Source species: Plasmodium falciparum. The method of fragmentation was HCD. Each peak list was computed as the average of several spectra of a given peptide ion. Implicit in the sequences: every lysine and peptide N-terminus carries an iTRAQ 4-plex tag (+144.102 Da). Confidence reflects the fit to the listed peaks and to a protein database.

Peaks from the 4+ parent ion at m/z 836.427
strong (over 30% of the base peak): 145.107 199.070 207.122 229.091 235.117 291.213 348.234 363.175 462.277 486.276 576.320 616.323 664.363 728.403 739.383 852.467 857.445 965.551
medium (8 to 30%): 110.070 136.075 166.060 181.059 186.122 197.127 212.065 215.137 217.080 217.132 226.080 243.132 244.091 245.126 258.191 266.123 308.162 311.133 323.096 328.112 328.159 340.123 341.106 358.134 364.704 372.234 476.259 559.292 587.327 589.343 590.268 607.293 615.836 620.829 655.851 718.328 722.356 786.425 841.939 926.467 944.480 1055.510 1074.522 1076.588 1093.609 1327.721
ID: INNEIESELENNVEPFPHQIIYNNGK
Match confidence: 99%
Mods: only the fixed ones; Formula: C142[13C]6H228N38[15N]2O48; Share of listed intensity explained: 84%; Backbone bonds with an ion: 17 of 25
Fragment ions:
| m/z | ion |
|---|---|
| 110.070 | imm(H) |
| 136.075 | imm(Y) |
| 145.107 | tag ion |
| 199.070 | int(ES-H2O) |
| 207.122 | int(PH-CO) |
| 215.137 | int(EI-CO) |
| 217.080 | int(ES) |
| 217.132 | int(PF-CO) |
| 226.080 | int(NE-H2O) |
| 229.091 | int(NN) |
| 235.117 | int(PH) |
| 243.132 | int(EI) |
| 244.091 | int(NE) |
| 245.126 | int(PF) |
| 258.191 | b1 |
| 266.123 | int(HQ) |
| 291.213 | y1 |
| 328.159 | int(NNV) |
| 340.123 | int(NNE-H2O) |
| 348.234 | y2 |
| 358.134 | int(NNE) |
| 363.175 | int(PHQ) |
| 372.234 | b2 |
| 462.277 | y3 |
| 476.259 | int(PHQI) |
| 486.276 | b3 |
| 559.292 | y4-NH3 |
| 576.320 | y4 |
| 589.343 | int(PHQII) |
| 607.293 | int(PFPHQ) |
| 615.836 | y9²⁺ |
| 655.851 | y10-NH3²⁺ |
| 664.363 | y10²⁺ |
| 722.356 | y5-NH3 |
| 728.403 | b5 |
| 739.383 | y5 |
| 786.425 | y12²⁺ |
| 841.939 | y13-H2O²⁺ |
| 852.467 | y6 |
| 857.445 | b6 |
| 926.467 | b7-H2O |
| 944.480 | b7 |
| 965.551 | y7 |
| 1055.510 | b8-H2O |
| 1076.588 | y8-NH3 |
| 1093.609 | y8 |
| 1327.721 | y10 |